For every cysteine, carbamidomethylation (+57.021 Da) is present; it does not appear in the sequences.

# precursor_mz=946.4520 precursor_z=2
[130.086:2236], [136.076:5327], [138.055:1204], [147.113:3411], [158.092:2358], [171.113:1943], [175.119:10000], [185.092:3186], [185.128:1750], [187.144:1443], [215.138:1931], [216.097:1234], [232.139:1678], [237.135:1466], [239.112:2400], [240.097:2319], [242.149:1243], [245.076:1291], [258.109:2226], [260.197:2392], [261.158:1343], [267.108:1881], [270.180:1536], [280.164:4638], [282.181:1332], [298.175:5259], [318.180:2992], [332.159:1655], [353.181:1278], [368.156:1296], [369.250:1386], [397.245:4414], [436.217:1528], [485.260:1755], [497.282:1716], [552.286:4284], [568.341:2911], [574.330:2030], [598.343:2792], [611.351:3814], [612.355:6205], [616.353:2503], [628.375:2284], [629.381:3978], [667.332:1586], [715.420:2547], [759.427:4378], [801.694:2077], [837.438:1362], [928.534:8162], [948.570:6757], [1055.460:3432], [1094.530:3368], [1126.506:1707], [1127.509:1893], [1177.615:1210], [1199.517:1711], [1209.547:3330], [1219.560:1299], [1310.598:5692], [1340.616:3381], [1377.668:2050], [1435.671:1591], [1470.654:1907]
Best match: AITHESTEADAVDEYLK, very strong
Modified residues: none; Monoisotopic mass: 1890.8847 Da; Mass error: +2.5 ppm; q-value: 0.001; From protein: Rab GTPase domain-containing protein (A0A3Q0KDD7); Organism: Schistosoma mansoni; Specificity: one end was not made by the enzyme
Annotated peaks: 130.086 = y1-NH3 | 136.076 = Imm-Y | 147.113 = y1 | 185.128 = b2 | 260.197 = y2 | 552.286 = b5 | 667.332 = y5 | 837.438 = y7 | 1055.460 = b10 | 1126.506 = b11 | 1127.509 = b11 iso1 | 1340.616 = b13

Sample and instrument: Organism of origin: Schistosoma mansoni. Sample conditions: material: male head; time: adult, 45 days after mouse infection; sex: male. Proteolysis was carried out with trypsin.